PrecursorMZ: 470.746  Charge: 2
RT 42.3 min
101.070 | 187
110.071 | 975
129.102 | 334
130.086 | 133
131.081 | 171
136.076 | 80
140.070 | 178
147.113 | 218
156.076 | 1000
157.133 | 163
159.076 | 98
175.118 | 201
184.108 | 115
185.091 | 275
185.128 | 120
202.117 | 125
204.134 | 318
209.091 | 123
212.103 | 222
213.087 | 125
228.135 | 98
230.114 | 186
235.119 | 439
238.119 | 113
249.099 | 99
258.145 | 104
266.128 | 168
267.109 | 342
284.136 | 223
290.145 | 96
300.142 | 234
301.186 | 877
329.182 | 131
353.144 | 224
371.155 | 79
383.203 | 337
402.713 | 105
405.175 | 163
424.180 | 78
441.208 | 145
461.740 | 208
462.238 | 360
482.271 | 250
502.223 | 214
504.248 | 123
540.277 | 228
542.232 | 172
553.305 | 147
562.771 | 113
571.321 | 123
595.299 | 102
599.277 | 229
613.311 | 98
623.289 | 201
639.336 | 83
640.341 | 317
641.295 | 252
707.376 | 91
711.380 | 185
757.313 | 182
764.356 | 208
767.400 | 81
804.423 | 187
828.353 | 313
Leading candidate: QTASAVVQH (99%)
Share of listed intensity explained: 46%
Bonds covered: 7 of 8
Protein: Splicing factor 3B subunit 1 (SF3B1, O75533)
Taxon: Homo sapiens
Order taken from the database: Q1-T2
Fragment annotation: [(156.076, "y1"), (284.136, "y2"), (383.203, "y3"), (482.271, "y4"), (553.305, "y5"), (640.341, "y6"), (711.380, "y7"), (230.114, "b2"), (267.109, "y2-NH3"), (212.103, "b2-H2O"), (213.087, "b2-NH3"), (371.155, "b4-NH3"), (441.208, "b5-H2O"), (540.277, "b6-H2O"), (639.336, "b7-H2O"), (767.400, "b8-H2O"), (101.070, "a1"), (202.117, "a2"), (461.740, "prec-H2O(2+)"), (462.238, "prec-NH3(2+)"), (131.081, "int. AS-CO"), (159.076, "int. AS"), (228.135, "int. VQ"), (258.145, "int. SAV"), (329.182, "int. ASAV"), (110.071, "H immonium")]

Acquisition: Sample species: Homo sapiens. The peptide ions were fragmented by HCD.